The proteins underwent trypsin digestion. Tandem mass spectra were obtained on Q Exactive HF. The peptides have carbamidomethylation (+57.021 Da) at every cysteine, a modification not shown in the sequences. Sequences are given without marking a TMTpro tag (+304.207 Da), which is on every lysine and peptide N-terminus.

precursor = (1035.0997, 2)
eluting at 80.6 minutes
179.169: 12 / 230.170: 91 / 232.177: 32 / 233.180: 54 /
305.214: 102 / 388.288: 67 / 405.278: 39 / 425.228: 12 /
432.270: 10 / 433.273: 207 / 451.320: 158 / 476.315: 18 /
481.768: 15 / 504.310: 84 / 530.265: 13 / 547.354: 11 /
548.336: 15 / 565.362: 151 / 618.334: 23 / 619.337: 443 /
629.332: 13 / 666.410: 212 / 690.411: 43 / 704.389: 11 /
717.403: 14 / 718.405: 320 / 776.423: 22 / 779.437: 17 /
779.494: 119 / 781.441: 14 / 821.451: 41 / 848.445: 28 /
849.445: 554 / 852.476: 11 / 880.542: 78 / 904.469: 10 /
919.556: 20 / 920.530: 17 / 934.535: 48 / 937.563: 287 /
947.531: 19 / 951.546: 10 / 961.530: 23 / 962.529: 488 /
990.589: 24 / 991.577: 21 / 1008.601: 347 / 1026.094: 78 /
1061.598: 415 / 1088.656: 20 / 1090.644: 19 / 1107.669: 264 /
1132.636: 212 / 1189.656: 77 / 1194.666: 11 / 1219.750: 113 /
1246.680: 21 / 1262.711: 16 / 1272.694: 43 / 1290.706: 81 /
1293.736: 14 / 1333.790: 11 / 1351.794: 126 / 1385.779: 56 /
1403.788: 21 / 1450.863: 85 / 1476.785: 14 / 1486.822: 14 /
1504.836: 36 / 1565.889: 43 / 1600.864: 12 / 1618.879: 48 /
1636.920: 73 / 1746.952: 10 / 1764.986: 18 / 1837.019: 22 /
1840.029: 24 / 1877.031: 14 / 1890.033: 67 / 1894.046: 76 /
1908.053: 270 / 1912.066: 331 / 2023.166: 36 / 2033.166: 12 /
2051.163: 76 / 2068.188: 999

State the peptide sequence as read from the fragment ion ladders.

Neutral mass 2068.185 Da (precursor m/z 1035.0997, 2+).

Take water plus a proton (19.018) as the start and read the y series from the C-terminus:
y1 451.320: +432.302 = K(+304.21)
y2 565.362: +114.042 = N
y3 666.410: +101.048 = T
y4 779.494: +113.084 = L/I
y5 880.542: +101.048 = T
y6 937.563: +57.021 = G
y7 1008.601: +71.038 = A
y8 1107.669: +99.068 = V
y10 1351.794: +244.125 = perhaps F + P, or L/I + M (order unknown)
y11 1450.863: +99.069 = V
y12 1565.889: +115.026 = D
y13 1636.920: +71.031 = A
Final y -> MH+: 432.27 = Q with the terminal +304.21

The b series is read from the N-terminus and starts from a proton (1.007):
b1 433.273: +432.266 = Q with the terminal +304.21
b2 504.310: +71.037 = A
b3 619.337: +115.027 = D
b4 718.405: +99.068 = V
b5 849.445: +131.040 = M
b6 962.529: +113.084 = L/I
b7 1061.598: +99.069 = V
b8 1132.636: +71.038 = A
b9 1189.656: +57.020 = G
b10 1290.706: +101.050 = T
b11 1403.788: +113.082 = L/I
b12 1504.836: +101.048 = T
b13 1618.879: +114.043 = N
What remains between the final b ion and the whole peptide (MH+, less water)? 432.30 = K(+304.21)

Match = QADVMIVAGTLTNK, mass (calc.) = 2068.185 Da. The masses do not tell L from I, so that choice is not read from the ladders.

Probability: 99%
Annotation:
m/z 305.214: tag ion
m/z 405.278: a1
m/z 433.273: b1
m/z 451.320: y1
m/z 476.315: a2
m/z 504.310: b2
m/z 547.354: y2-H2O
m/z 548.336: y2-NH3
m/z 565.362: y2
m/z 619.337: b3
m/z 666.410: y3
m/z 690.411: a4
m/z 718.405: b4
m/z 779.494: y4
m/z 821.451: a5
m/z 849.445: b5
m/z 880.542: y5
m/z 919.556: y6-H2O
m/z 920.530: y6-NH3
m/z 934.535: a6
m/z 937.563: y6
m/z 962.529: b6
m/z 990.589: y7-H2O
m/z 991.577: y7-NH3
m/z 1008.601: y7
m/z 1026.094: prec-H2O²⁺
m/z 1061.598: b7
m/z 1090.644: y8-NH3
m/z 1107.669: y8
m/z 1132.636: b8
m/z 1189.656: b9
m/z 1262.711: a10
m/z 1272.694: b10-H2O
m/z 1290.706: b10
m/z 1333.790: y10-H2O
m/z 1351.794: y10
m/z 1385.779: b11-H2O
m/z 1403.788: b11
m/z 1450.863: y11
m/z 1486.822: b12-H2O
m/z 1504.836: b12
m/z 1565.889: y12
m/z 1600.864: b13-H2O
m/z 1618.879: b13
m/z 1636.920: y13